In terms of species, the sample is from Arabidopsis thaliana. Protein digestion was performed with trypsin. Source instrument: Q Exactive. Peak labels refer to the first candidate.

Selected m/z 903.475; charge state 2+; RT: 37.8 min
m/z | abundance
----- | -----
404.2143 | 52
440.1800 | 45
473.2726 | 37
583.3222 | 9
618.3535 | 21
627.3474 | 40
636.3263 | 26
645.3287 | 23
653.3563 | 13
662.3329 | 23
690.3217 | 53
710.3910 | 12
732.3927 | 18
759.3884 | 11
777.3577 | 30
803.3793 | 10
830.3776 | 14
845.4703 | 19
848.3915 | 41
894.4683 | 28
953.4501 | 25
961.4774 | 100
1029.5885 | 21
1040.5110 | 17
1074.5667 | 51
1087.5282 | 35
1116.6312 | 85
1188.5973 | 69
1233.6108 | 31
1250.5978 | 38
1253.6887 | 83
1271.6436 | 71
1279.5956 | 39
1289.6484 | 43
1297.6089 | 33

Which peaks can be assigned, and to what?
  404.2143 y4
  618.3535 y6 +TI
  732.3927 y7 +N
  845.4703 y8 +I
  1029.5885 y10 +AI
  1116.6312 y11 +S
  1253.6887 y12 +H
  627.3474 y12 2+
  440.1800 b4
  690.3217 b6 +IH
  777.3577 b7 +S
  848.3915 b8 +A
  961.4774 b9 +I
  1074.5667 b10 +I
  1188.5973 b11 +N
  1289.6484 b12 +T
  645.3287 b12 2+
  830.3776 b8-H2O
  1271.6436 b12-H2O
  636.3263 b12-H2O 2+
  894.4683 prec-H2O 2+

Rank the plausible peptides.
(pyro)-QAEQIHSAIINTIAEGK (prob. 99%)

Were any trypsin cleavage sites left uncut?
No missed cleavages.

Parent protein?
Isocitrate dehydrogenase [NAD] catalytic subunit 5, mitochondrial (IDH5, Q945K7), residues 335 to 351 (not unique: other genes encoding it, 3).